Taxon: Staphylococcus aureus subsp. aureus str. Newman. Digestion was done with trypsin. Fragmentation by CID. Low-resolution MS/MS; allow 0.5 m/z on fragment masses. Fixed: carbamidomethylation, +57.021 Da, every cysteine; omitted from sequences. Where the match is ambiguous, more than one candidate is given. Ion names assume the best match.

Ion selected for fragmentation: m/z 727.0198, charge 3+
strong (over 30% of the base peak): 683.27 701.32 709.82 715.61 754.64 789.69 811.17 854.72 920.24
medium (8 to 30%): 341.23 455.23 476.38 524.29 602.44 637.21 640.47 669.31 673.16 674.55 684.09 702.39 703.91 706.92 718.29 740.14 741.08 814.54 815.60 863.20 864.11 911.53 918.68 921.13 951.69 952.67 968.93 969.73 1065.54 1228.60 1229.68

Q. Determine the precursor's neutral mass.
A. 2178.038 Da; that is (m/z − 1.00728) times 3.

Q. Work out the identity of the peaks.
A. y3 (341.23), y4 (455.23), y5 (602.44), y6 (701.32), y7 (814.54), y8 (951.69), y8++ (476.38), y14++ (811.17), b9 (1065.54), b10 (1228.60), b11++ (683.27), b12++ (740.14), b13++ (789.69), b15++ (920.24), b16++ (968.93), b9-H2O++ (524.29), b11-H2O++ (674.55), b14++ or b7 (863.20), y6 M+1 (702.39), y7 M+1 (815.60), y8 M+1 (952.67), b10 M+1 (1229.68)

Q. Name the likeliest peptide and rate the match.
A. RICESCGTTYHLVFNPPK
Assignment confidence: very high

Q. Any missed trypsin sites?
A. 1, namely after R1.

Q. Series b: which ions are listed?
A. b9, b10, b11, b12, b13, b15 and b16.